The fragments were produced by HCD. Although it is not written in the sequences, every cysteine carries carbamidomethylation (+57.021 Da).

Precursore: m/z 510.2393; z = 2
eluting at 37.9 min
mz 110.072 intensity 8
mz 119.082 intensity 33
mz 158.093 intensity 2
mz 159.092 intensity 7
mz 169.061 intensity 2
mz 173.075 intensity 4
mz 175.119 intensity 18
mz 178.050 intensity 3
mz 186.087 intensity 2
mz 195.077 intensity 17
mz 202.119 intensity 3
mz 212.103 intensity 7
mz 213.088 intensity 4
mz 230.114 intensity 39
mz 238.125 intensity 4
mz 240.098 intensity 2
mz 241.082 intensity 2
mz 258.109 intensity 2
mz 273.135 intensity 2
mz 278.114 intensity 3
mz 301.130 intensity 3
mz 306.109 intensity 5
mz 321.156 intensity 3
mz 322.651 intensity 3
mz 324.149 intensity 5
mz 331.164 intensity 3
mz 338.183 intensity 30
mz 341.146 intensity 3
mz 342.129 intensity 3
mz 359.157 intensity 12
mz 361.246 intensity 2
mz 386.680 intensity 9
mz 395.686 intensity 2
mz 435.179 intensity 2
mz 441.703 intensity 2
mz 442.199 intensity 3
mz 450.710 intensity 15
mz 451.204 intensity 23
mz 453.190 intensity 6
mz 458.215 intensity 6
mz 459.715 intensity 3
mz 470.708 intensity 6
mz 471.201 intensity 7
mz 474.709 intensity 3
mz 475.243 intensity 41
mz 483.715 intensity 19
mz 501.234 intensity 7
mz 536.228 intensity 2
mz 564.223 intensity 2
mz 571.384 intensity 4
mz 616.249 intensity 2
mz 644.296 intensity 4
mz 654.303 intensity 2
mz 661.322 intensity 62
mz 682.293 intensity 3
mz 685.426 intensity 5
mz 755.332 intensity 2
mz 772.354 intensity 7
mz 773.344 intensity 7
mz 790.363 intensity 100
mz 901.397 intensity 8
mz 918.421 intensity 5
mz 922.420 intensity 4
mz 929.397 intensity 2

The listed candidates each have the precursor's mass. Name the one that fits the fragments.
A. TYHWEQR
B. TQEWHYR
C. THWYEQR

TQEWHYR, choice B. In terms of matched b and y ions, the counts are 4 for A, 12 for B and 4 for C.

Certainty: 99%
Interpreted peaks:
mz,ion
110.072,H immonium
158.093,y1-NH3+
159.092,W immonium
175.119,y1+
202.119,a2+
212.103,b2-H2O+
213.088,b2-NH3+
230.114,b2+
240.098,int(QE-H2O)
258.109,int(QE)
273.135,int(HY-CO)
301.130,int(HY)
321.156,y2-NH3+
322.651,y4-NH3++
324.149,int(WH)
331.164,y4++
338.183,y2+
341.146,b3-H2O+
342.129,b3-NH3+
359.157,b3+
386.680,y5-H2O++
395.686,y5++
435.179,int(EWH-H2O)
450.710,y6-H2O++
451.204,y6-NH3++
453.190,int(EWH)
458.215,y3-NH3+
459.715,y6++
475.243,y3+
501.234,precursor-H2O++
616.249,int(EWHY)
644.296,y4-NH3+
654.303,a5+
661.322,y4+
682.293,b5+
772.354,y5-H2O+
773.344,y5-NH3+
790.363,y5+
901.397,y6-NH3+
918.421,y6+